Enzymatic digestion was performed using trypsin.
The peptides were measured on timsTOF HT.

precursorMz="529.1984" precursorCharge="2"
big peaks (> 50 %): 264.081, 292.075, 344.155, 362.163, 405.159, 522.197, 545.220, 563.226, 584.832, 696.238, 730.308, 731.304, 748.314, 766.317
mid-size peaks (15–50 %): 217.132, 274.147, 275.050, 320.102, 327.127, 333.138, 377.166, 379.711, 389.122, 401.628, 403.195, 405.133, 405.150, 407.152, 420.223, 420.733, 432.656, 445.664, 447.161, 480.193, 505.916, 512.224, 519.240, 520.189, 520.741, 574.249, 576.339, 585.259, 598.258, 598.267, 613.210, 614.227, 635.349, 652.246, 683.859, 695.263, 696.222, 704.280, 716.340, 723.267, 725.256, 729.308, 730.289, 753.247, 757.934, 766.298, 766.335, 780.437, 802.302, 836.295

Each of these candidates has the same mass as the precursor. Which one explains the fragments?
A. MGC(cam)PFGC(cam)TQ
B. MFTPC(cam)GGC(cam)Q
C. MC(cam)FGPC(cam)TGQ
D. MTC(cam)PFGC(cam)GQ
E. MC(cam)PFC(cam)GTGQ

Option E. Tally of matched b and y ions: 0 for A, 0 for B, 3 for C, 0 for D and 6 for E.

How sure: high, 98%
Marked peaks:
- y7-H2O, 748.314
- y7, 766.317
- b2, 292.075
- C(cam)PF internal, 405.159
- y4-H2O, 344.155
- b5, 696.238
- a2, 264.081
- PFC(cam)GT internal, 563.226
- y5, 522.197
- y4, 362.163
- b7-H2O, 836.295
- precursor-H2O²⁺, 520.189
- b6, 753.247
- y6-NH3, 652.246
- a6, 725.256